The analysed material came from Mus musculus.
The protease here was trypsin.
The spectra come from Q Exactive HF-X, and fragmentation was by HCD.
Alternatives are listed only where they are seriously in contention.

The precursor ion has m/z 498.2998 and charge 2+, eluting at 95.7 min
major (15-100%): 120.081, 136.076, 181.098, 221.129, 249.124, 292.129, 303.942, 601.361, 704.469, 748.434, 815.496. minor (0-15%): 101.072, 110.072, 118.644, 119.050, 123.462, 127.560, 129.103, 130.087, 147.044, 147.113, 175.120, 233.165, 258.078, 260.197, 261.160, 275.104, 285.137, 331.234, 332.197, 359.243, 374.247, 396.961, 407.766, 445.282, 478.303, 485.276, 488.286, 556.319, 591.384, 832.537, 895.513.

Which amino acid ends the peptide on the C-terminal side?
That is lysine (K).

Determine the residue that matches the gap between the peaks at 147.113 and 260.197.
Peak-to-peak difference 113.084; matches leucine or isoleucine (L/I), residue mass 113.084.

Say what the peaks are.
{"y(1)": 147.113, "y(2)": 260.197, "y(3)": 331.234, "y(4)": 478.303, "y(5)": 591.384, "y(6)": 704.469, "y(7)": 832.537, "b(2)": 292.129, "y(1)-H2O": 129.103, "y(1)-NH3": 130.087, "y(7)-NH3": 815.496, "b(2)-NH3": 275.104, "internal LF-CO": 233.165, "internal LF": 261.160, "internal LFA": 332.197, "internal LLF": 374.247, "internal LLFA": 445.282, "imm. Q": 101.072, "imm. F": 120.081, "imm. Y": 136.076}

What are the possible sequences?
YQLLFALK - 99%

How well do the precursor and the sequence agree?
Referenced to the computed m/z of 498.2999, the error is -0.1 ppm.

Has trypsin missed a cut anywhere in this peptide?
Zero missed sites.

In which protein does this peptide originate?
Tudor-interacting repair regulator protein (Nudt16l1, Q8VHN8), residues 171 to 178.

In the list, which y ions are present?
y1, y2, y3, y4, y5, y6 and y7.